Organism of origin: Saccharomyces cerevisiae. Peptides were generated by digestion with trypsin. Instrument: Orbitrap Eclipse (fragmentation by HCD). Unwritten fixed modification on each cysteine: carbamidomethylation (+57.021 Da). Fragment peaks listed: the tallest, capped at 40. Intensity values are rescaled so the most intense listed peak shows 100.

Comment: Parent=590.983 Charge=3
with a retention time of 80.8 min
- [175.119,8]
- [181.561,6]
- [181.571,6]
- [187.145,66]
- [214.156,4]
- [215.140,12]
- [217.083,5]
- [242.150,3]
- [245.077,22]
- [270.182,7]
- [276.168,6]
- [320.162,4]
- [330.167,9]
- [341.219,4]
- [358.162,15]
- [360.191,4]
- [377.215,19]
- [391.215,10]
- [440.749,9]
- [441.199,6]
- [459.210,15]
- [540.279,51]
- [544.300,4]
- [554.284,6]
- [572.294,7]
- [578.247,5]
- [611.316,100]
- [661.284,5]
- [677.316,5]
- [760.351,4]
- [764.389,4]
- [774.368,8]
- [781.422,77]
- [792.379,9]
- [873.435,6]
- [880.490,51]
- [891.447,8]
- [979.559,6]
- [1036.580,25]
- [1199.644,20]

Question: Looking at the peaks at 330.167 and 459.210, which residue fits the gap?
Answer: The peaks are 129.043 apart, matching glutamate (E) with residue mass 129.043.

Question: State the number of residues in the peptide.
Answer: Peptide length = 15 residues.

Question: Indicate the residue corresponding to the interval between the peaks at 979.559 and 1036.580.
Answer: The spacing of 57.021 matches glycine (G), whose residue mass is 57.021.

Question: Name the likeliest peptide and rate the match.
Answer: TIDEIYGVVK[Acetyl]AYTTR
Assignment confidence: firm

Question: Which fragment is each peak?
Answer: y1+ (175.12) | y2+ (276.17) | y3+ (377.22) | y4+ (540.28) | y5+ (611.32) | y6+ (781.42) | y6++ (391.22) | y7+ (880.49) | y7++ (440.75) | y8+ (979.56) | y9+ (1036.58) | y10+ (1199.64) | b2+ (215.14) | b3+ (330.17) | b4+ (459.21) | b5+ (572.29) | b7+ (792.38) | b8+ (891.45) | y3-NH3+ (360.19) | y6-NH3+ (764.39) | b4-H2O+ (441.20) | b5-H2O+ (554.28) | b7-H2O+ (774.37) | b8-H2O+ (873.44) | a2+ (187.15) | a5+ (544.30) | internal K[Acetyl]A-CO (214.16) | internal DE-CO (217.08) | internal K[Acetyl]A (242.15) | internal DE (245.08) | internal VK[Acetyl] (270.18) | internal YGV (320.16) | internal VK[Acetyl]A (341.22) | internal IDE (358.16)

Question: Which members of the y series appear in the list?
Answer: y1, y2, y3, y4, y5, y6, y7, y8, y9 and y10.